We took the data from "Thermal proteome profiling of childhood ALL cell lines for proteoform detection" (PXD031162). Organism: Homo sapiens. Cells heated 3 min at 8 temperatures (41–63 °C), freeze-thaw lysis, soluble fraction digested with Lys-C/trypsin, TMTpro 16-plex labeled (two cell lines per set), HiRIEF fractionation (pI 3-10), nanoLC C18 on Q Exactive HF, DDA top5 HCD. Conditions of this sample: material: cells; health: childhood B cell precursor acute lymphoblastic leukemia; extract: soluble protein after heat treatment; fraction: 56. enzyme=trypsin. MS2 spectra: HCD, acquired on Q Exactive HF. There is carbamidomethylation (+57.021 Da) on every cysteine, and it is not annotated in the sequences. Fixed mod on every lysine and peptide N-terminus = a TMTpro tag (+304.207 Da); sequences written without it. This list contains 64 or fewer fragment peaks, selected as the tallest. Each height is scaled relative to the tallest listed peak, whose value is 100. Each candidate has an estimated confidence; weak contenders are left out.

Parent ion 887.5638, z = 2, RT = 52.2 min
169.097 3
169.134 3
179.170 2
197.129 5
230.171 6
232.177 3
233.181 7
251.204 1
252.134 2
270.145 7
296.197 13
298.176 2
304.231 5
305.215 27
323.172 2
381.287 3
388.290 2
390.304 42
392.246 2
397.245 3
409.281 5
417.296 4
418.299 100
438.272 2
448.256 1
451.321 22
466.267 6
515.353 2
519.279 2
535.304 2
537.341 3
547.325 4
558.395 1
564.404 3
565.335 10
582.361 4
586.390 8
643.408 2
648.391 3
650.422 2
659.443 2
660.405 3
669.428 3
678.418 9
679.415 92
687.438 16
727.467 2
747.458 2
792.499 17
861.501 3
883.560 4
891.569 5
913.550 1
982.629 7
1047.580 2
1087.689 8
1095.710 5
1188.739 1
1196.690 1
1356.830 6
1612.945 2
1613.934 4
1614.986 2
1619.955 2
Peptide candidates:
1. IPATPVVIPMK 0.99
Calculated mass: 1773.1083 Da
Explained intensity: 82%
Observed mass: 1773.113 Da
Residues the ladder does not order: P5-V6
Explained peaks: int. PA = 169.097 | int. PV-CO = 169.134 | int. PV = 197.129 | int. PAT-H2O = 252.134 | int. PAT = 270.145 | int. PVV = 296.197 | int. TPV = 298.176 | tag ion = 305.215 | a1 = 390.304 | int. TPVV = 397.245 | int. PVVI = 409.281 | b1 = 418.299 | y1 = 451.321 | int. PATPV = 466.267 | b2 = 515.353 | a3 = 558.395 | y2-NH3 = 565.335 | y2 = 582.361 | b3 = 586.390 | a4 = 659.443 | b4-H2O = 669.428 | y3 = 679.415 | b4 = 687.438 | y4 = 792.499 | b6 = 883.560 | y5 = 891.569 | b7 = 982.629 | y7 = 1087.689 | b8 = 1095.710 | y8 = 1188.739 | y10 = 1356.830